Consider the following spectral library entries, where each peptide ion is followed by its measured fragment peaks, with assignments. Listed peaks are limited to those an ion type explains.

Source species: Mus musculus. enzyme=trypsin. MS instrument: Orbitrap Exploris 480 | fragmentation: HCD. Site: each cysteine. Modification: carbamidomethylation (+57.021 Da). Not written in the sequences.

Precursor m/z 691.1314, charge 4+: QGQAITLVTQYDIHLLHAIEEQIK
mz[110.072]=20 "immonium H"
mz[129.102]=14 "y1-H2O"
mz[187.144]=27 "internal IT-CO"
mz[215.140]=30 "internal IT"
mz[230.114]=13 "internal TQ"
mz[260.197]=11 "y2"
mz[297.119]=45 "b3-NH3"
mz[368.155]=43 "b4-NH3"
mz[581.306]=27 "b6-H2O"
mz[582.295]=12 "b6-NH3"
mz[599.315]=16 "b6"
mz[646.345]=15 "y5"
mz[665.879]=23 "y11 2+"
mz[694.396]=37 "b7-H2O"
mz[712.401]=15 "b7"
mz[722.422]=17 "y12 2+"
mz[722.921]=20 "y12 2+ isotope"
mz[759.415]=20 "y6"
mz[779.930]=36 "y13 2+"
mz[830.468]=16 "y7"
mz[861.461]=94 "y14 2+"
mz[916.982]=26 "y15-NH3 2+"
mz[925.504]=26 "y15 2+"
mz[967.520]=29 "y8"
mz[976.020]=100 "y16 2+"
mz[1025.566]=35 "y17 2+"
mz[1080.603]=15 "y9"
Probability correct: 99%

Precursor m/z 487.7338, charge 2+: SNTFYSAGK
mz[120.081]=100 "immonium F"
mz[129.102]=22 "y1-H2O"
mz[130.087]=9 "y1-NH3"
mz[136.076]=10 "immonium Y"
mz[147.113]=20 "y1"
mz[185.056]=29 "b2-NH3"
mz[202.082]=16 "b2"
mz[204.134]=7 "y2"
mz[258.146]=6 "y3-NH3"
mz[275.172]=6 "y3"
mz[362.204]=11 "y4"
mz[435.210]=4 "y8-H2O 2+"
mz[435.707]=5 "y8-NH3 2+"
mz[525.267]=21 "y5"
mz[672.338]=17 "y6"
mz[773.388]=21 "y7"
Probability correct: 99%